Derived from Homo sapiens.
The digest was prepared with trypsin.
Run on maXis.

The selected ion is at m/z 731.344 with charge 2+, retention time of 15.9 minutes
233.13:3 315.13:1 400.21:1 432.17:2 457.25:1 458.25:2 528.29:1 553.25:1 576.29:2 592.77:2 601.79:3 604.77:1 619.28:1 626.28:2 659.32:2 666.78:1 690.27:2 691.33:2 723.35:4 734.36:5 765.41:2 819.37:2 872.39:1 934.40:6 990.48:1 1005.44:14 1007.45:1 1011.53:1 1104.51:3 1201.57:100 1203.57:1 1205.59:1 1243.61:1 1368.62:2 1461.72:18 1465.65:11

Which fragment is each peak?
576.29,y4
691.33,y5 +D
819.37,y6 +Q
934.40,y7 +D
1005.44,y8 +A
1104.51,y9 +V
1201.57,y10 +P
457.25,b4
528.29,b5 +A
592.77,y10-NH3++
233.13,a2
315.13,internal-ADQ
626.28,internal-PVADQD

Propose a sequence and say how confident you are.
M[+15.9949]LPVADQDQC[+57.0215]IR
Certainty: almost certain
Alternative assignments: -

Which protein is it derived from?
Haptoglobin (HP, P00738), residues 300 to 311.

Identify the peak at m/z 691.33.
The peak at m/z 691.33 belongs to y5, i.e. the last 5 residues (DQCIR), charge 1+.

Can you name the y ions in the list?
y4, y5, y6, y7, y8, y9 and y10.

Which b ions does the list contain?
b4 and b5.